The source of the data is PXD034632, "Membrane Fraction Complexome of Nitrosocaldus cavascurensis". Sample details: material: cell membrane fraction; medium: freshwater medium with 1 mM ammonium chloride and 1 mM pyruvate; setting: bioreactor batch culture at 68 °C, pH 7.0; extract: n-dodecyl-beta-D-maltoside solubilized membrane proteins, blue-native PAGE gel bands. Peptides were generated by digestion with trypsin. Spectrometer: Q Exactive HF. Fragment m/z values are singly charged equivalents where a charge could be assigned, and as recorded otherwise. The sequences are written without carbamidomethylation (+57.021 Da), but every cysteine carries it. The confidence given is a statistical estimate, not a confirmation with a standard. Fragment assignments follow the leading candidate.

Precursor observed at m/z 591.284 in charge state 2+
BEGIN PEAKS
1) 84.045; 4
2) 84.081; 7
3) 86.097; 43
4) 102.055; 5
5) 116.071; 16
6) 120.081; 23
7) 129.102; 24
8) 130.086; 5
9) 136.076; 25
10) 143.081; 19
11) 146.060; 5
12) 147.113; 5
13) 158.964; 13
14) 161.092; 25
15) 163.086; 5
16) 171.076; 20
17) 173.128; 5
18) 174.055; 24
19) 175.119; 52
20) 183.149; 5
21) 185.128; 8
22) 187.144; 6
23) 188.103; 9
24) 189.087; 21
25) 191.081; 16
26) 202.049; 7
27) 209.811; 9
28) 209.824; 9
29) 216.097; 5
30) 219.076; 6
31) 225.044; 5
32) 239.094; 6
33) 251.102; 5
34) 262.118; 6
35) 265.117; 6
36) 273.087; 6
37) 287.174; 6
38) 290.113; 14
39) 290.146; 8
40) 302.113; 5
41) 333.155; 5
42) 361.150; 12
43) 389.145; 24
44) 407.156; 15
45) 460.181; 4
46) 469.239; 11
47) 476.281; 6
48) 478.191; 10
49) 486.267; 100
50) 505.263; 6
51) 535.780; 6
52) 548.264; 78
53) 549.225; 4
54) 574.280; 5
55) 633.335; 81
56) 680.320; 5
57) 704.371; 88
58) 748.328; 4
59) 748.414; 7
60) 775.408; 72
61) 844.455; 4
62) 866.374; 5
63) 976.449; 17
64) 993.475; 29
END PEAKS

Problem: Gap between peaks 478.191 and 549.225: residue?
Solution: With a residue mass of 71.037, alanine (A) matches the gap of 71.034.

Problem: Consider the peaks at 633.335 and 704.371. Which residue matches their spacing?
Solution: The gap equals 71.036 and corresponds to alanine (A), which has a residue mass of 71.037.

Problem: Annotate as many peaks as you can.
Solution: y1 at 175.119, y2 at 290.146, y4 at 486.267, y5 at 633.335, y6 at 704.371, y7 at 775.408, y8 at 993.475, b2 at 189.087, b3 at 407.156, b4 at 478.191, b5 at 549.225, y4-17 at 469.239, y8-17 at 976.449, b2-18 at 171.076, b3-18 at 389.145, b4-18 at 460.181, a2 at 161.092, internal AA at 143.081, internal W[Dioxidation]A-28 at 262.118, internal W[Dioxidation]A at 290.113, internal W[Dioxidation]AA at 361.150, immonium F at 120.081

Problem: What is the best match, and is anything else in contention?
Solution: STW[Dioxidation]AAFPVDR
Probability correct: 90%

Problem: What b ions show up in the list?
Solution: b2, b3, b4 and b5.

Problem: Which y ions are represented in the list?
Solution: y1, y2, y4, y5, y6, y7 and y8.

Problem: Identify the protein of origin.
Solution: Uncharacterized protein (NCAV_0122, A0A2K5ANV6), residues 475 to 484.

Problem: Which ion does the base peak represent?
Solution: m/z 486.267 is identified as y4, representing the last 4 residues (PVDR), charge 1+.